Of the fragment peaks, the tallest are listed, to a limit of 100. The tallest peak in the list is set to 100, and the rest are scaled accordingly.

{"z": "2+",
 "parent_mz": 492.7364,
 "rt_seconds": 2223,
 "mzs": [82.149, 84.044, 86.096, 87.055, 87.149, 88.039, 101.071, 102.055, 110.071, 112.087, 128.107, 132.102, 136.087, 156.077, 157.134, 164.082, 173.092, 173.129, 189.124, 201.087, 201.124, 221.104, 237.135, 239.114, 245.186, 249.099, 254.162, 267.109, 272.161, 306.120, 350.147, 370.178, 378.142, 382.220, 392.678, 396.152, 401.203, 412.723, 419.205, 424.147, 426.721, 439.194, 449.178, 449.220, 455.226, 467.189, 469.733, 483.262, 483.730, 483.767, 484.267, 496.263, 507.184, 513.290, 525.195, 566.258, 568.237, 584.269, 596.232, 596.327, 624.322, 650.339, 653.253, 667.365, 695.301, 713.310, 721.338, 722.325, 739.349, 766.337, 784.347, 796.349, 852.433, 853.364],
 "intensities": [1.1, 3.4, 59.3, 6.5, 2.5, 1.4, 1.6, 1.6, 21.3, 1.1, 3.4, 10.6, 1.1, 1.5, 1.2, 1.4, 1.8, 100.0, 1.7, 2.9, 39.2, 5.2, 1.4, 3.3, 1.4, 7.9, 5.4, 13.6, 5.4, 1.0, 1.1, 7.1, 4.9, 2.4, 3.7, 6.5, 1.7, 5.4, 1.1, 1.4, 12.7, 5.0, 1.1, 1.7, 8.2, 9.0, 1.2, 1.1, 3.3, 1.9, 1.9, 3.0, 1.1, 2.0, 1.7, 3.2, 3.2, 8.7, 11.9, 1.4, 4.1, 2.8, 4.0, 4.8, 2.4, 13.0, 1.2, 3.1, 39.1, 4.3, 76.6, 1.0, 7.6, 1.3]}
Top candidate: SLAEEHEGL
Match confidence: 0.99
PTMs: none
Theoretical neutral mass: 983.4560 Da
Precursor mass error: +2.3 ppm
Protein match: Cleavage and polyadenylation specificity factor subunit 1 (CPSF1, Q10570)
Residues: 168-176
Protein's organism: Homo sapiens
Neutral mass: 983.458 Da
Order not shown by the fragments: H6-E7
Fragment matches: 84.044 (imm. E-H2O), 86.096 (imm. L/I), 102.055 (imm. E), 110.071 (imm. H), 132.102 (y1), 173.092 (AE-CO internal), 173.129 (a2), 189.124 (y2), 201.087 (AE internal), 201.124 (b2), 239.114 (EH-CO internal), 249.099 (EH-H2O internal), 267.109 (EH internal), 272.161 (b3), 378.142 (EEH-H2O internal), 392.678 (y7^2), 396.152 (EEH internal), 401.203 (b4), 449.220 (y8^2), 455.226 (y4), 467.189 (AEEH internal), 483.730 (precursor-H2O^2), 525.195 (EEHE internal), 566.258 (y5-H2O), 584.269 (y5), 695.301 (y6-H2O), 713.310 (y6), 766.337 (y7-H2O), 784.347 (y7), 796.349 (b7), 853.364 (b8)
Probable co-eluting peptide: RPQGGQDIL (2+), giving 245.186 (y2), 254.162 (b2), 382.220 (b3), 496.263 (b5), 624.322 (b6), 739.349 (b7), 852.433 (b8)

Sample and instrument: Organism of origin: Homo sapiens. Recorded for this sample: run type: fraction series; strain: SK-N-MC expressing HLA-A*02:01; material: cells; health: Ewing sarcoma; treatment: interferon gamma; dose: 100 IU/mL; time: 24 h; extract: HLA class I peptides (bb7.2 immunoprecipitation); fraction: 4. Sample preparation did not include digestion with a protease. The peptide ions were fragmented by HCD; the mass spectrometer was Orbitrap Fusion.